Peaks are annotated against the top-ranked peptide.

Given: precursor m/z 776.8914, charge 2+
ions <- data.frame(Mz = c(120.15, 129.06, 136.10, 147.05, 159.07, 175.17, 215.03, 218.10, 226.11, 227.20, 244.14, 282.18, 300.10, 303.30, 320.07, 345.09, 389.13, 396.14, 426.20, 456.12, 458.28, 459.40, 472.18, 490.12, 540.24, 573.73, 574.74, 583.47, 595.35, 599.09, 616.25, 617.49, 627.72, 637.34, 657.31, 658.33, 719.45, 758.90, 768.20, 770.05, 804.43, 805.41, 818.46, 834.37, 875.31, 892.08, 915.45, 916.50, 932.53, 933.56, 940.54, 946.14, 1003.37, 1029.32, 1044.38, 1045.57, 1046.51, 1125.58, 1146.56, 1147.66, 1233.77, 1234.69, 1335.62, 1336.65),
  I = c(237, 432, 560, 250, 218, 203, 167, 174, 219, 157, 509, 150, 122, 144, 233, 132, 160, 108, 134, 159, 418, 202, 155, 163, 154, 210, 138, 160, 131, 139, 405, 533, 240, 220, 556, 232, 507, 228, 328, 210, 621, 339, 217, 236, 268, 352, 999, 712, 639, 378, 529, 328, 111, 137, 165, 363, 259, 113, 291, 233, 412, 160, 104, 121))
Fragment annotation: 147.05 y1+, 218.10 y2+, 657.31 y6+, 804.43 y7+, 932.53 y8+, 1045.57 y9+, 1146.56 y10+, 573.73 y10++, 1233.77 y11+, 617.49 y11++, 719.45 y13++, 320.07 b3+, 1335.62 b12+, 129.06 y1-H2O+, 915.45 y8-NH3+, 389.13 b4-H2O+, 490.12 b5-H2O+, 768.20 precursor-H2O++, 120.15 imm F, 658.33 y6+ isotope, 805.41 y7+ isotope, 916.50 y8-NH3+ isotope, 933.56 y8+ isotope, 1046.51 y9+ isotope, 1147.66 y10+ isotope, 1234.69 y11+ isotope
ID: DGFSTLQFPRGEAK
Confidence: 99%
PTMs: none
Chemical formula: C69H105N19O22
Bond coverage: 9 of 13
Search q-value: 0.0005
Precursor neutral mass: 1551.768 Da

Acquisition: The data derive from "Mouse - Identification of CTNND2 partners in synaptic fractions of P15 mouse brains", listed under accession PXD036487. In terms of species, the sample is from Mus musculus. Sample conditions: strain: Swiss; material: brain synaptic membrane fraction; time: postnatal day 15. Enzymatic digestion was performed using trypsin. The measurements used Orbitrap Fusion as the mass spectrometer and HCD for fragmentation. Fragment tolerance: 0.5 m/z.